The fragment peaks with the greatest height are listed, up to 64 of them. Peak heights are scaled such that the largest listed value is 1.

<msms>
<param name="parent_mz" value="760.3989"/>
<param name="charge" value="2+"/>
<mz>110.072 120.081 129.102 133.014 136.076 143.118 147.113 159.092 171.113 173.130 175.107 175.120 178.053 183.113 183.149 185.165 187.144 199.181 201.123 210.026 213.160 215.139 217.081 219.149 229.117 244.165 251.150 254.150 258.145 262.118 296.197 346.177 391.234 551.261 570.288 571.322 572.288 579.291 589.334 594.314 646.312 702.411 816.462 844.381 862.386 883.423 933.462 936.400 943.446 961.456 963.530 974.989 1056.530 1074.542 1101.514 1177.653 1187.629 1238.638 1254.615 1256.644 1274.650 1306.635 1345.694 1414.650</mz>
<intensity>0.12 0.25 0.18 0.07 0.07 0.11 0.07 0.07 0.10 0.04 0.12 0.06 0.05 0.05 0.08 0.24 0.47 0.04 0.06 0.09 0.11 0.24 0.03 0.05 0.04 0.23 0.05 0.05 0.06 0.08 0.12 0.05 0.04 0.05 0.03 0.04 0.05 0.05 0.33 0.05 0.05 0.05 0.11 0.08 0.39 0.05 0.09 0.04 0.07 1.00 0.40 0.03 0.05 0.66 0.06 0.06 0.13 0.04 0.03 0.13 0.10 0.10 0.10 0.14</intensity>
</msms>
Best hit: SRDSTVSEVILSAVG (99%)
Modifications: none
Elemental formula: C63H110N18O25
Calculated mass: 1518.7890 Da
Cleavages seen: 7 of 14
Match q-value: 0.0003
Protein: Coatomer subunit gamma (NEMVEDRAFT_v1g186367, A7S6Q5)
Order not shown by the fragments: S1-V6, S7-E8, V14-G15
Labelled peaks:
175.107 → y_2
258.145 → internal-SAV
594.314 → b_11(2+)
646.312 → b_6
844.381 → b_8-H2O
862.386 → b_8
933.462 → a_9
943.446 → b_9-H2O
961.456 → b_9
1056.530 → b_10-H2O
1074.542 → b_10
1187.629 → b_11
1256.644 → b_12-H2O
1274.650 → b_12
1345.694 → b_13

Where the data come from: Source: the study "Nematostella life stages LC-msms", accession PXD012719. Species sampled: Nematostella vectensis. Protein cleavage by trypsin. The instrument used was Q Exactive. Processing: isotope clusters collapsed and converted to charge 1; other peaks left as measured.